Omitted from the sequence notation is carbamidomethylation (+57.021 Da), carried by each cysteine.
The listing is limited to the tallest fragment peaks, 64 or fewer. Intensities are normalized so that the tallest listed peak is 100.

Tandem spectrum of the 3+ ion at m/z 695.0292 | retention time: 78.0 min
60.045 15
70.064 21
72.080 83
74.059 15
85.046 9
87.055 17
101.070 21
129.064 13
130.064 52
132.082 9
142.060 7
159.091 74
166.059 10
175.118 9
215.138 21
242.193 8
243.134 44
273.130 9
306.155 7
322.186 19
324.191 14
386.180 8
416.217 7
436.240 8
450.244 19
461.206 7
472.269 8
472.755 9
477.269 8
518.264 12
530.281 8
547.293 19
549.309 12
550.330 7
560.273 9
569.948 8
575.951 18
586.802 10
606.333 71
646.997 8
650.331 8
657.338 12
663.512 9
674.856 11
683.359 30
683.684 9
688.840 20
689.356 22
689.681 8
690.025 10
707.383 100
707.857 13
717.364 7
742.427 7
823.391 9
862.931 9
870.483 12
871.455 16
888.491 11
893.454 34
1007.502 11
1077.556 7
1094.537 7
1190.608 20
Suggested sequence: ELVPHALQTSNWTGVQFR, probability 99%
Mods: none
Calculated mass: 2082.0647 Da
Precursor mass error: +0.5 ppm
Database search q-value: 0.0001
What each peak is: [(175.118, "y1"), (322.186, "y2"), (450.244, "y3"), (549.309, "y4"), (606.333, "y5"), (707.383, "y6"), (893.454, "y7"), (1007.502, "y8"), (1094.537, "y9"), (243.134, "b2"), (888.491, "b8"), (1190.608, "b11"), (688.840, "b12++"), (862.931, "y15-NH3++"), (324.191, "b3-H2O"), (742.427, "b7-H2O"), (870.483, "b8-H2O"), (436.240, "b8-NH3++"), (530.281, "b10-NH3++"), (586.802, "b11-H2O++"), (215.138, "a2"), (689.356, "precursor-NH3+++"), (306.155, "internal PHA"), (547.293, "internal PHALQ"), (60.045, "imm. S"), (70.064, "imm. P"), (72.080, "imm. V"), (74.059, "imm. T"), (87.055, "imm. N"), (101.070, "imm. Q"), (159.091, "imm. W")]

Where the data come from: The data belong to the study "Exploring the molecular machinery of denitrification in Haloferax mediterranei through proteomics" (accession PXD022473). The sample was taken from Haloferax mediterranei ATCC 33500. Sample details: strain: R-4 (ATCC 33500); material: membrane fraction (detergent micelles); genotype: wild type; treatment: anaerobic with 50 mM nitrate (denitrifying); time: 6 days anaerobic incubation; medium: 20% salt water with 0.5% yeast extract; extract: Triton X-100 solubilised membrane proteins; method: reversed-phase peptide LC, positive ESI QTOF, Auto MS/MS. Proteins were proteolysed with trypsin. The experiment used CID for fragmentation.